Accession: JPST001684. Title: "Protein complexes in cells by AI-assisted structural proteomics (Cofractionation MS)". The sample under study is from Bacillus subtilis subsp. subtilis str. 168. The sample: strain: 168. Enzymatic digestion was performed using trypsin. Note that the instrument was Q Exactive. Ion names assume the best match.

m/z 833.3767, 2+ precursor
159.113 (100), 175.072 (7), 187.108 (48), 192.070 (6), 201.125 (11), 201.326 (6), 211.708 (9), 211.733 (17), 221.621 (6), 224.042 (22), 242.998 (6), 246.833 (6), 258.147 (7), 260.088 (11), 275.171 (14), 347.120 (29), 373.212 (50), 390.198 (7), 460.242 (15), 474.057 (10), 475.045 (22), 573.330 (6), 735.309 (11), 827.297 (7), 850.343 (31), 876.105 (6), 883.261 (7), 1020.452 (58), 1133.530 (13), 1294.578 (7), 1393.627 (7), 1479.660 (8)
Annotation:
m/z 275.17: y2+
m/z 390.20: y3+
m/z 735.31: y6+
m/z 850.34: y7+
m/z 1020.45: y9+
m/z 1133.53: y10+
m/z 1479.66: y14+
m/z 187.11: b2+
m/z 258.15: y2-NH3+
m/z 159.11: a2+
m/z 175.07: int(SS)
m/z 260.09: int(SGD)
m/z 347.12: int(SSGD)
Likeliest peptide: SVSSGDLGIDTDEDQK - 0.90
Modified residues: none; Elemental formula: C66H108N18O32; Calculated monoisotopic mass: 1664.7377 Da; Matched intensity: 60%; Bond coverage: 7 of 15; Protein's organism: Bacillus subtilis; Neutral mass: 1664.739 Da; Stretches of unproven order: S1-V2, S3-D6, G8-I9, T11-E13, Q15-K16